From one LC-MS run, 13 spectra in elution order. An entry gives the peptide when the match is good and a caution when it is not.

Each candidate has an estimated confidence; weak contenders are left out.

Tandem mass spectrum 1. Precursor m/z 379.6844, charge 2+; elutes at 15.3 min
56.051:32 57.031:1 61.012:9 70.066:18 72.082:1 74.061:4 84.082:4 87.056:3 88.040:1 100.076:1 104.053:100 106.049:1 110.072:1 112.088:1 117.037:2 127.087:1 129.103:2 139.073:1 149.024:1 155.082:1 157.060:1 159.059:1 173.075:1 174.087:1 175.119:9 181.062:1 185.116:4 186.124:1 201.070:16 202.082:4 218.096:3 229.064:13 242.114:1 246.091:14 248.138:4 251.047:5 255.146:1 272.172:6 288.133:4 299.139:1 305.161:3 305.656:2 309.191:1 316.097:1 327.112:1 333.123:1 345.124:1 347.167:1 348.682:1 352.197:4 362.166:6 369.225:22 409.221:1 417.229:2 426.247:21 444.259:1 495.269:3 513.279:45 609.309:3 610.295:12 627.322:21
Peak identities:
y1: 175.119
y2: 272.172
y3: 369.225
y4: 426.247
y5: 513.279
y6: 627.322
b2: 246.091
b3: 333.123
y2-NH3: 255.146
y3-NH3: 352.197
y4-NH3: 409.221
y5-H2O: 495.269
y5-H2O²⁺: 248.138
y6-H2O: 609.309
y6-NH3: 610.295
y6-H2O²⁺: 305.161
b2-NH3: 229.064
b3-NH3: 316.097
a2: 218.096
internal-GP-CO: 127.087
internal-GP: 155.082
internal-NS-CO: 174.087
internal-NS: 202.082
internal-SGP: 242.114
Imm-P: 70.066
Imm-N: 87.056
Imm-M: 104.053
Imm-R-NH3: 112.088
Putative peptide: MNSGPPR
Estimated confidence: 99%
Mods: none | Share of listed intensity explained: 73%

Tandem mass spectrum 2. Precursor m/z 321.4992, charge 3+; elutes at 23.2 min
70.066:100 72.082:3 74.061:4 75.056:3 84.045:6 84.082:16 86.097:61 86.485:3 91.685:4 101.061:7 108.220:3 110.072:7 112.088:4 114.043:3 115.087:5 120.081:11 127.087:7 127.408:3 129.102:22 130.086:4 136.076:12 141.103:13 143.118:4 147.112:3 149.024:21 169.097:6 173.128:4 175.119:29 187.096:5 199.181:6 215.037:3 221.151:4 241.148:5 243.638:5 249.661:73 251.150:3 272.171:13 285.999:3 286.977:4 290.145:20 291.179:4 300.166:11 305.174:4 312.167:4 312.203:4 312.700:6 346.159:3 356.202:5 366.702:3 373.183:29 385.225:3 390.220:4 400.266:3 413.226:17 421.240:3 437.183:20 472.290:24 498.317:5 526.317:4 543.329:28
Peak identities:
y1: 175.119
y2: 290.145
y3: 437.183
b4: 356.202
b5: 413.226
b6: 526.317
y3-CH4SO: 373.183
a6: 498.317
prec-CH4SO³⁺: 300.166
Imm-L/I: 86.097
Imm-R-NH3: 112.088
Putative peptide: GGR[+28.0313]GGLM[+15.9949]DR
Estimated confidence: 85%
Alternative assignments: another sequence or form (15%)
Mods: dimethylation on R3 and oxidation on M7 | Share of listed intensity explained: 29%

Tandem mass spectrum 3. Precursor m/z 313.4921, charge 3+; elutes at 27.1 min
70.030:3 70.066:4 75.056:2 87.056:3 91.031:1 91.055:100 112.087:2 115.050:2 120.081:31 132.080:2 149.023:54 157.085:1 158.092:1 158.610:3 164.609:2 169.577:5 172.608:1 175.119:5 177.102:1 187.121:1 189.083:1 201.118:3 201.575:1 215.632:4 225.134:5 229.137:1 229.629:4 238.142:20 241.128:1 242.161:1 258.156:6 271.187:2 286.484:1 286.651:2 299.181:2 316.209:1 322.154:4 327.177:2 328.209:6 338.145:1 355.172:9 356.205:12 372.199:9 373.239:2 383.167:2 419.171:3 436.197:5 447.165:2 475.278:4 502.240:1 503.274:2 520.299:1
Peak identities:
y1: 175.119
y2: 322.154
y3: 436.197
b2: 242.161
b3: 299.181
b4: 356.205
b5: 503.274
y1-NH3: 158.092
y2-CH4SO: 258.156
y3-CH4SO: 372.199
y3-NH3: 419.171
b2-NH3: 225.134
a3: 271.187
a4: 328.209
a5: 475.278
Imm-N: 87.056
Imm-R-NH3: 112.087
Imm-F: 120.081
Putative peptide: GR[+28.0313]GGFNM[+15.9949]R
Estimated confidence: 75%
Alternative assignments: another sequence or form (25%)

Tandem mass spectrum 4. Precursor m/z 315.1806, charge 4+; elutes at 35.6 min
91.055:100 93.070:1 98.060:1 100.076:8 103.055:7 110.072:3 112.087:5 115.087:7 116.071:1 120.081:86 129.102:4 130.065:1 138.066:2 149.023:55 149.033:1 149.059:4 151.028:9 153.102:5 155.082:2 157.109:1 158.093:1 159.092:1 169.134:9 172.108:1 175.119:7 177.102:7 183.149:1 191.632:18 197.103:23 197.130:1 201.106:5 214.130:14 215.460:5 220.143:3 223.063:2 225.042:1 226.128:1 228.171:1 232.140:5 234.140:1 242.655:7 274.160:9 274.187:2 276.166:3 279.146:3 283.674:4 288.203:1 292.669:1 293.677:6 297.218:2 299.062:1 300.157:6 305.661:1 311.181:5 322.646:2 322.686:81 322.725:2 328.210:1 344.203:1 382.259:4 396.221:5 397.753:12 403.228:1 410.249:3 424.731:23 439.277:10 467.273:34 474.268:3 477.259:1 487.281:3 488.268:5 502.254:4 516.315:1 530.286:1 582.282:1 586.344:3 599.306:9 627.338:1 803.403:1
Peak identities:
y1: 175.119
y2: 232.140
y4²⁺: 274.160
y5²⁺: 322.686
y5³⁺: 215.460
y6²⁺: 396.221
y7²⁺: 424.731
y8²⁺: 474.268
b2: 214.130
b3: 311.181
b4: 410.249
b5: 467.273
b5²⁺: 234.140
y1-H2O: 157.109
y1-NH3: 158.093
y4-NH3: 530.286
y5-NH3: 627.338
b2-NH3: 197.103
a4: 382.259
a5: 439.277
internal-PV-CO: 169.134
internal-PV: 197.130
Imm-R-NH3: 112.087
Imm-F: 120.081
Putative peptide: GRPVGFPMR[+28.0313]GR
Estimated confidence: 90%
Mods: dimethylation on R9 | Share of listed intensity explained: 50%

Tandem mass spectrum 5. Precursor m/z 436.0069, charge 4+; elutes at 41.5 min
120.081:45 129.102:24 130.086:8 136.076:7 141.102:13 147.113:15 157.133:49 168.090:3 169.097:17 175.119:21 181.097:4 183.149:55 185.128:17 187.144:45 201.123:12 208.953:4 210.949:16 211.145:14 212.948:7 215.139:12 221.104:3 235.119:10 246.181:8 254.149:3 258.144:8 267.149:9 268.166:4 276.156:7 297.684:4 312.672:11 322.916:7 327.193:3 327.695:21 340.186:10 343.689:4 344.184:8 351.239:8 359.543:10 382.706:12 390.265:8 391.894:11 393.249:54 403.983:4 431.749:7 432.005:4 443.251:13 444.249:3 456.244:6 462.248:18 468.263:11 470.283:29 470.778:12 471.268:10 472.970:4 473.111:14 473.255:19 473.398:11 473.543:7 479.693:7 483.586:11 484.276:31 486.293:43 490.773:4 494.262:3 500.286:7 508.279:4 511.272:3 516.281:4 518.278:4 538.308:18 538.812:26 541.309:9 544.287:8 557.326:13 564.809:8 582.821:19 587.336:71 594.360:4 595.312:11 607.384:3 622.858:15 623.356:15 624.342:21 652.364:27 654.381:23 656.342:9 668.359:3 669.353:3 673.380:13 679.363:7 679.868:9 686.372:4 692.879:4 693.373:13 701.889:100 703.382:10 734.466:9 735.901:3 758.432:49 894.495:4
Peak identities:
y1: 175.119
y6²⁺: 390.265
y7²⁺: 470.283
y8²⁺: 538.812
y8³⁺: 359.543
y9²⁺: 587.336
y9³⁺: 391.894
y10²⁺: 622.858
y11²⁺: 673.380
y12²⁺: 701.889
y12³⁺: 468.263
y13²⁺: 758.432
y14³⁺: 538.308
y14⁴⁺: 403.983
y12-H2O²⁺: 692.879
y12-NH3²⁺: 693.373
prec-NH3⁴⁺: 431.749
internal-PLG: 268.166
y10²⁺+i: 623.356
Putative peptide: KPLGTAPHC[+57.0215]PR[+28.0313]LPLR
Estimated confidence: 80%
Alternative assignments: another sequence or form (20%)

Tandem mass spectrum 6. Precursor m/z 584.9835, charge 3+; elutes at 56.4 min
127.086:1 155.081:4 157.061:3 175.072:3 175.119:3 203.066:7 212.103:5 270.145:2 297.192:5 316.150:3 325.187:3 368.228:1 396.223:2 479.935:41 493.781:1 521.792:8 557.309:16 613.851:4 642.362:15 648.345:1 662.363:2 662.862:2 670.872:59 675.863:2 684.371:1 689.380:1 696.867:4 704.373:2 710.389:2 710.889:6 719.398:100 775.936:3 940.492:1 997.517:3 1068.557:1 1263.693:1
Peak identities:
y1: 175.119
y7: 704.373
y10²⁺: 521.792
y11²⁺: 557.309
y12²⁺: 613.851
y13²⁺: 642.362
y14²⁺: 670.872
y15²⁺: 719.398
y15³⁺: 479.935
y16²⁺: 775.936
b2: 203.066
b3: 316.150
y14-NH3²⁺: 662.363
y15-H2O²⁺: 710.389
y15-NH3²⁺: 710.889
a2: 175.072
internal-PG-CO: 127.086
internal-PG: 155.081
internal-PGG: 212.103
internal-LPGG: 325.187
internal-PGGLA: 396.223
y14-NH3²⁺+i: 662.862
Putative peptide: SDLPGGLAGPR[+28.0313]GGLNTSR
Estimated confidence: 80%
Alternative assignments: another sequence or form (20%)

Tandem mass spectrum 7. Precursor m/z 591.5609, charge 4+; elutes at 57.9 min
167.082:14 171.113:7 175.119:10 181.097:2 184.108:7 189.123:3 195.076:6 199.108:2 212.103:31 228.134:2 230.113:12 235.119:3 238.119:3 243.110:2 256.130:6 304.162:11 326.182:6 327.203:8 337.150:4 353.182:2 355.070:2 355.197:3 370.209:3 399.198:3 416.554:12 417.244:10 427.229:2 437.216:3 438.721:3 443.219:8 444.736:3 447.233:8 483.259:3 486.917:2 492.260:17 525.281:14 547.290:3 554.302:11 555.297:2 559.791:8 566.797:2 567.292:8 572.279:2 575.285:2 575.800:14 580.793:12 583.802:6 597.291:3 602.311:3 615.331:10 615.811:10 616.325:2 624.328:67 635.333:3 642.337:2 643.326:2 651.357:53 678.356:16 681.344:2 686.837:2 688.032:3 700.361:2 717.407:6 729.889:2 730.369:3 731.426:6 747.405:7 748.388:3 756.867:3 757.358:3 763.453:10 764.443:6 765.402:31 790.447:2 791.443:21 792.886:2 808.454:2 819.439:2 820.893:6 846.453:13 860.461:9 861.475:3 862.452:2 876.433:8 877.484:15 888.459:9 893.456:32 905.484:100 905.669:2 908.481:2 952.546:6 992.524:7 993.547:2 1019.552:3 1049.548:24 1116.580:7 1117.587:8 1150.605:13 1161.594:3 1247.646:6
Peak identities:
y1: 175.119
y2: 304.162
y3: 417.244
y4: 554.302
y5: 651.357
y5²⁺: 326.182
y6: 765.402
y7: 893.456
y7²⁺: 447.233
y8: 992.524
y9: 1049.548
y9²⁺: 525.281
y10: 1150.605
y10²⁺: 575.800
y11: 1247.646
y11²⁺: 624.328
y11³⁺: 416.554
y12²⁺: 681.344
y13³⁺: 486.917
b6: 678.356
b7: 791.443
b8: 905.484
b10: 1116.580
b20³⁺: 730.369
y7-NH3: 876.433
y7-NH3²⁺: 438.721
y10-H2O²⁺: 566.797
y10-NH3²⁺: 567.292
y11-H2O²⁺: 615.331
y11-NH3²⁺: 615.811
b8-NH3: 888.459
b8-NH3²⁺: 444.736
a8: 877.484
internal-PT-CO: 171.113
internal-PT-H2O: 181.097
internal-NP-CO: 184.108
internal-PT: 199.108
internal-NP: 212.103
internal-LN: 228.134
internal-PH: 235.119
internal-PTG-H2O: 238.119
internal-QN: 243.110
internal-PTG: 256.130
internal-PTGV: 355.197
internal-GVQN: 399.198
internal-PTGVQ: 483.259
b10+i: 1117.587
Putative peptide: STAR[+14.0157]FTLNPNPTGVQNPHIER
Estimated confidence: 70%
Alternative assignments: another sequence or form (30%)

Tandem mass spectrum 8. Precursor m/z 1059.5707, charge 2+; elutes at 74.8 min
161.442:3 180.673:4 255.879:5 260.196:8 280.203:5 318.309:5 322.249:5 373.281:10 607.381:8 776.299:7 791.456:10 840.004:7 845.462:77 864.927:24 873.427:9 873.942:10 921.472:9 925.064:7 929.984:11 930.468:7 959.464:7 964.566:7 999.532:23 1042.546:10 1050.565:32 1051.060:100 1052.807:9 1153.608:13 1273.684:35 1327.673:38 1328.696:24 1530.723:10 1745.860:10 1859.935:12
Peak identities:
y2: 260.196
y3: 373.281
y5: 607.381
y7: 791.456
y13: 1273.684
b6: 845.462
b8: 999.532
b10: 1153.608
b12: 1327.673
b16: 1745.860
b16²⁺: 873.427
b17²⁺: 929.984
b16-NH3²⁺: 864.927
prec-H2O²⁺: 1050.565
prec-NH3²⁺: 1051.060
Putative peptide: QLR[+28.0313]YQQPGPGSSPSSFLLK
Estimated confidence: 35%
Alternative assignments: another sequence or form (65%)

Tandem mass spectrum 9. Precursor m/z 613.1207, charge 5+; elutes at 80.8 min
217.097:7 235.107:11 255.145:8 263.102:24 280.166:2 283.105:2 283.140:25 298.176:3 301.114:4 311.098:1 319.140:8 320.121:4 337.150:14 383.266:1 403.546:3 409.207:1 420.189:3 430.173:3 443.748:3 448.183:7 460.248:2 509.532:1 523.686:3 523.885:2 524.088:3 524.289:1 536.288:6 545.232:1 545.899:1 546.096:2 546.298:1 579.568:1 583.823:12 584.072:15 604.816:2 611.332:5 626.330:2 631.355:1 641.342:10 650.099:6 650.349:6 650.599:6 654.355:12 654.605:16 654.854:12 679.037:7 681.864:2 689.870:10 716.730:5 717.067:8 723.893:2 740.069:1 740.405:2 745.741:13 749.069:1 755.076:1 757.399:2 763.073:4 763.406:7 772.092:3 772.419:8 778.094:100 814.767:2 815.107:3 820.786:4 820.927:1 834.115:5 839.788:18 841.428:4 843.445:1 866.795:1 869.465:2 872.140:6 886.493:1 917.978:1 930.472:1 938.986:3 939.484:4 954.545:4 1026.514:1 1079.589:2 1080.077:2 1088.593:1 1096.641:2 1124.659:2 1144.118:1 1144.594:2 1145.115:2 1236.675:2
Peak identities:
y7: 886.493
y7²⁺: 443.748
y9²⁺: 536.288
y10²⁺: 604.816
y10³⁺: 403.546
y12²⁺: 689.870
y12³⁺: 460.248
y16³⁺: 641.342
y17³⁺: 679.037
y18³⁺: 716.730
y19³⁺: 745.741
y20³⁺: 778.094
y21³⁺: 820.786
y22³⁺: 839.788
y23³⁺: 872.140
b2: 263.102
b3: 320.121
b4: 448.183
b5: 545.232
y7-NH3: 869.465
b4-H2O: 430.173
a2: 235.107
a4: 420.189
internal-PSL-H2O: 280.166
internal-GQP: 283.140
internal-PSL: 298.176
internal-DGQ: 301.114
y18³⁺+i: 717.067
Putative peptide: FDGQPGQPSLLPR[+28.0313]FDGLHGQPGPR[+28.0313]FER
Estimated confidence: 70%
Alternative assignments: FDGQPGQPSLLPR[+28.0313]FDGLHGQPGPRFER[+28.0313] (5%); another sequence or form (25%)
These differ only in where the modification sits.

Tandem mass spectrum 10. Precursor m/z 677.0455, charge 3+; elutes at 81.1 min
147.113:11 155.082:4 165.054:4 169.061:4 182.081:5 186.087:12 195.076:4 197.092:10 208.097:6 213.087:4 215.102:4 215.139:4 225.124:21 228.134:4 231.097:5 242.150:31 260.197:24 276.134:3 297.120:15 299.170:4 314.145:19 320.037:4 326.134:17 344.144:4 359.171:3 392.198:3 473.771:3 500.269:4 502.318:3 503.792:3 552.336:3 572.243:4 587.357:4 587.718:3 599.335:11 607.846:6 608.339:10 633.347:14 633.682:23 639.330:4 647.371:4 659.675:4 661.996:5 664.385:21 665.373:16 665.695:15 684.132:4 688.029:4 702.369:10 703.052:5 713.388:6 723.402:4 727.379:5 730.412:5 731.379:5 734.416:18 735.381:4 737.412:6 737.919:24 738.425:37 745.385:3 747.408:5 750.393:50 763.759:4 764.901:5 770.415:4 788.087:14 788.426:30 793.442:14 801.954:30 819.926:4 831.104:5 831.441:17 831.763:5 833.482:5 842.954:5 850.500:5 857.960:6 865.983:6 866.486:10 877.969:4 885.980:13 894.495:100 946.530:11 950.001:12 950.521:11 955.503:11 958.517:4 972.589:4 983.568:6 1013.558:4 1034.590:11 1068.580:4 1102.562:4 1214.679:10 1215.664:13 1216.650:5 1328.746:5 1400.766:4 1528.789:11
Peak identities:
y1: 147.113
y2: 260.197
y4: 502.318
y8: 972.589
y10: 1214.679
y10²⁺: 607.846
y11²⁺: 664.385
y12²⁺: 737.919
y13²⁺: 801.954
y14²⁺: 865.983
y15²⁺: 894.495
y16²⁺: 958.517
b2: 242.150
b3: 299.170
b6: 702.369
y10-NH3²⁺: 599.335
y13-NH3²⁺: 793.442
y15-NH3²⁺: 885.980
y16-NH3²⁺: 950.001
b2-NH3: 225.124
internal-QGQ: 314.145
y12²⁺+i: 738.425
y14²⁺+i: 866.486
Putative peptide: LQGQQFLNQSR[+28.0313]QALELK
Estimated confidence: 80%
Alternative assignments: another sequence or form (20%)

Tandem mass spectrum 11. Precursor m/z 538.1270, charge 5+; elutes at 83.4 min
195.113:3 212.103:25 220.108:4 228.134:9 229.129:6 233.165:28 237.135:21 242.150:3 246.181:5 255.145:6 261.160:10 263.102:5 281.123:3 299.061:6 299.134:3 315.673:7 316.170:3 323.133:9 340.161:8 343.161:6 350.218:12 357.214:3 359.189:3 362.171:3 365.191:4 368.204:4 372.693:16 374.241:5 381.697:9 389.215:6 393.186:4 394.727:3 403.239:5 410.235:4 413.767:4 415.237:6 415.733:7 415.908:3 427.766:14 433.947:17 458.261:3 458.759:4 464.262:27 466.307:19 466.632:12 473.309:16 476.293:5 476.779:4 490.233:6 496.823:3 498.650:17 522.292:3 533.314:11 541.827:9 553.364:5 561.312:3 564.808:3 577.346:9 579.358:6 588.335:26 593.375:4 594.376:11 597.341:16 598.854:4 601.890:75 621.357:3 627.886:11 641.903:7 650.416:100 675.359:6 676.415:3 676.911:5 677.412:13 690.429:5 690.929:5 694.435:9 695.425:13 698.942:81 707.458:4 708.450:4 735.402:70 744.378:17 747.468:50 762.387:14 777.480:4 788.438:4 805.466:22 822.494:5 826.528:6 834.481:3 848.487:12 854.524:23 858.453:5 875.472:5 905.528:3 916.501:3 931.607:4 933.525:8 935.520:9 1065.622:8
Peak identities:
y7: 695.425
y9²⁺: 496.823
y10²⁺: 553.364
y11²⁺: 601.890
y12²⁺: 650.416
y12³⁺: 433.947
y13²⁺: 698.942
y14²⁺: 747.468
y14³⁺: 498.650
b2: 261.160
b3: 389.215
b7: 854.524
b7²⁺: 427.766
b8²⁺: 476.293
b9: 1065.622
b9²⁺: 533.314
b10²⁺: 597.341
y2-NH3: 255.145
y11-NH3²⁺: 593.375
y12-NH3²⁺: 641.903
y13-NH3²⁺: 690.429
b10-H2O²⁺: 588.335
a2: 233.165
a7: 826.528
internal-PP: 195.113
internal-PN: 212.103
internal-LQ: 242.150
internal-PNQ: 340.161
internal-PR[+28.0313]LAPN: 677.412
y13-NH3²⁺+i: 690.929
Putative peptide: FLQPR[+28.0313]LAPNQPPPPLIR[+28.0313]PALAAPR
Estimated confidence: 85%
Alternative assignments: another sequence or form (15%)
Mods: dimethylation on R5 and dimethylation on R17 | Share of listed intensity explained: 52%

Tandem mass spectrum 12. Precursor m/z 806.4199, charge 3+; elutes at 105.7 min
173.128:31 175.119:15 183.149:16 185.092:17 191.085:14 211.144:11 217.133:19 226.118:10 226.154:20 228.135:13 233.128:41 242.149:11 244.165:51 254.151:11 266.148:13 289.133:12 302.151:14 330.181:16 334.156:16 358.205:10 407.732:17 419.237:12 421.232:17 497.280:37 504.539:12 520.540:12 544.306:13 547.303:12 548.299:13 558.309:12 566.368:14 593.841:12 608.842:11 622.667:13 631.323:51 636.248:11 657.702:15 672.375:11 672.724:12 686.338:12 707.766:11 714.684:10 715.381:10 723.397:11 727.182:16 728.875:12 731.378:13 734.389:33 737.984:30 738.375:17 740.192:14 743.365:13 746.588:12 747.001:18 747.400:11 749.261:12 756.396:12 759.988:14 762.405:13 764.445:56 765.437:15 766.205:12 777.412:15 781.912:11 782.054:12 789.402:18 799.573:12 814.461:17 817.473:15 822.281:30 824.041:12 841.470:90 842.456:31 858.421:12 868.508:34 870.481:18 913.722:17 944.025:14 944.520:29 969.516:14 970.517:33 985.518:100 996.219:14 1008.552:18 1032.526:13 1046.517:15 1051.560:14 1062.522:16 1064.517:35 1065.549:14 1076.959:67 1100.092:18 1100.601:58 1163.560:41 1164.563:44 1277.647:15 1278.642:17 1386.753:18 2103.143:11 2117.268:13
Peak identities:
y2: 244.165
y3: 358.205
y6: 631.323
y8: 841.470
y8²⁺: 421.232
y10: 985.518
y17²⁺: 870.481
y18²⁺: 944.025
y20²⁺: 1051.560
y21²⁺: 1100.092
b9: 1032.526
y2-H2O: 226.154
y15-NH3²⁺: 734.389
a2: 191.085
internal-VPG: 254.151
internal-PGF: 302.151
y18²⁺+i: 944.520
Putative peptide: MSPSQFAR[+28.0313]VPGFVGSPLAAMNPK
Estimated confidence: 40%
Alternative assignments: another sequence or form (60%)

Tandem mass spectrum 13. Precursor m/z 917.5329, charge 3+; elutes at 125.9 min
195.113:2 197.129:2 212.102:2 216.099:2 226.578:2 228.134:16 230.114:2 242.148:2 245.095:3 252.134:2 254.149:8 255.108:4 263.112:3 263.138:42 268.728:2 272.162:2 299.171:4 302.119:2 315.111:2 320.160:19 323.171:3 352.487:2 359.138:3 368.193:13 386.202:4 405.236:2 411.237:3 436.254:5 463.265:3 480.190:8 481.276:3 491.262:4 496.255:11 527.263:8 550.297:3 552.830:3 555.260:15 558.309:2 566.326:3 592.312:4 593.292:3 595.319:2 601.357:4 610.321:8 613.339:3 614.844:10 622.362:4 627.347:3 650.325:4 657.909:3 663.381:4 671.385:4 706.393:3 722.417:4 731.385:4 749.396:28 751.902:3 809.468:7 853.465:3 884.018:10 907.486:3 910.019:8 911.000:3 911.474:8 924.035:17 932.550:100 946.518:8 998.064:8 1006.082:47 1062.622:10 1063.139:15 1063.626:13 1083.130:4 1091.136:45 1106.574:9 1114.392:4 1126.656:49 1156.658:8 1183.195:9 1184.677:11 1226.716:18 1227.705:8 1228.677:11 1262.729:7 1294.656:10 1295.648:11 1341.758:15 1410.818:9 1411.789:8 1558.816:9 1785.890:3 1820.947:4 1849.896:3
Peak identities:
y5: 613.339
y9²⁺: 552.830
y10²⁺: 601.357
y11²⁺: 657.909
y15²⁺: 884.018
y16²⁺: 932.550
y17²⁺: 1006.082
y18²⁺: 1062.622
y19²⁺: 1091.136
y20²⁺: 1126.656
y21²⁺: 1183.195
y22²⁺: 1226.716
b2: 228.134
b3: 299.171
b4: 386.202
b7: 627.347
y10-NH3: 1184.677
y16-NH3²⁺: 924.035
b4-H2O: 368.193
b5-H2O: 481.276
b7-NH3: 610.321
b8-H2O: 722.417
internal-PP: 195.113
internal-PN: 212.102
internal-QI: 242.148
internal-ASI-H2O: 254.149
internal-ASI: 272.162
internal-PPQ: 323.171
internal-PPQI: 436.254
internal-PPQIN: 550.297
internal-PQINI: 566.326
internal-PPQINI: 663.381
Putative peptide: LNASIAGLFPPQINIPLPPR[+28.0313]PNLNR
Estimated confidence: 50%
Alternative assignments: another sequence or form (50%)

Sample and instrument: Taxonomy: Homo sapiens. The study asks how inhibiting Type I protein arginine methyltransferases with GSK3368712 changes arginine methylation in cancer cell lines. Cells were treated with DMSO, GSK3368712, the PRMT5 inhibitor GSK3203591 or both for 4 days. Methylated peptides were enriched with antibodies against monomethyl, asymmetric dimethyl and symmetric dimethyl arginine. Enzymatic digestion was performed using trypsin. The technique used to fragment the peptides was HCD.